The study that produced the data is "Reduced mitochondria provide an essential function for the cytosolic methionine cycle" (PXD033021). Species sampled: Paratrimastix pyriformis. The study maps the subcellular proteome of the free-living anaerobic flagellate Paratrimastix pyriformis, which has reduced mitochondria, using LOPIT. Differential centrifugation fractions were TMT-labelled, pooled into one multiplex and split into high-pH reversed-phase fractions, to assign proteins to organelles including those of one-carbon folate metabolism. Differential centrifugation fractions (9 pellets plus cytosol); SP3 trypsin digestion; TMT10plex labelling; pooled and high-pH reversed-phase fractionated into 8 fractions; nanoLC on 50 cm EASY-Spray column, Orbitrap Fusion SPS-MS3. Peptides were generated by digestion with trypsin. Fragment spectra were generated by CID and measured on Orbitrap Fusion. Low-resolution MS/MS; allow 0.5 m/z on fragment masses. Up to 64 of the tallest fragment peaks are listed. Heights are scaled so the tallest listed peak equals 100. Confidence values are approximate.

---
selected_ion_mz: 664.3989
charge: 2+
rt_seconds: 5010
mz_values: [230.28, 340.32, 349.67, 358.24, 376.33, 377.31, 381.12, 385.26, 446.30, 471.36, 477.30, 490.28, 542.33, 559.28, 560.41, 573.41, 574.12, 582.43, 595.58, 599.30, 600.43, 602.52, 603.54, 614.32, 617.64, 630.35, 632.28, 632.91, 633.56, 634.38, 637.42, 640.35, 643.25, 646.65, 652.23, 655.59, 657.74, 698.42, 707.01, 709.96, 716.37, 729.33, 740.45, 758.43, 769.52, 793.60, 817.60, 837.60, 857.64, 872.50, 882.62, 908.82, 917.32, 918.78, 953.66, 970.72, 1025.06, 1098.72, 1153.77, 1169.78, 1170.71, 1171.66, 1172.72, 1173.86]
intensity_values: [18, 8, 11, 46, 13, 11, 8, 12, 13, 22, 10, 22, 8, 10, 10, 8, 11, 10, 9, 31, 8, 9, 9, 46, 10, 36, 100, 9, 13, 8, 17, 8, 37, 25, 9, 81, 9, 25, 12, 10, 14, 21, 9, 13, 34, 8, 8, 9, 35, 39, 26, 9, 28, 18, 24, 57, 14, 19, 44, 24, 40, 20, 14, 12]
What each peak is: 446.30 y4+ | 559.28 y5+ +L | 630.35 y6+ +A | 729.33 y7+ +V | 857.64 y8+ +Q | 970.72 y9+ +L | 358.24 b1+ +[TMT6plex]-Q | 471.36 b2+ +L | 599.30 b3+ +Q | 698.42 b4+ +V | 769.52 b5+ +A | 882.62 b6+ +L | 953.66 b7+ +A | 1153.77 b9+ +AE | 542.33 y5-NH3+ | 582.43 b3-NH3+ | 655.59 precursor-H2O++ | 600.43 b3+ isotope
Top candidate: [TMT6plex]-QLQVALAAER
Confidence in the match: 0.99
Precursor error: +0.8 ppm
Matched intensity: 41%
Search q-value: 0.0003
Source protein: C3H1-type domain-containing protein (PAPYR_428, A0ABQ8UVP3)
Position in protein: 596-605
Taxon: Paratrimastix pyriformis
Precursor neutral mass: 1326.783 Da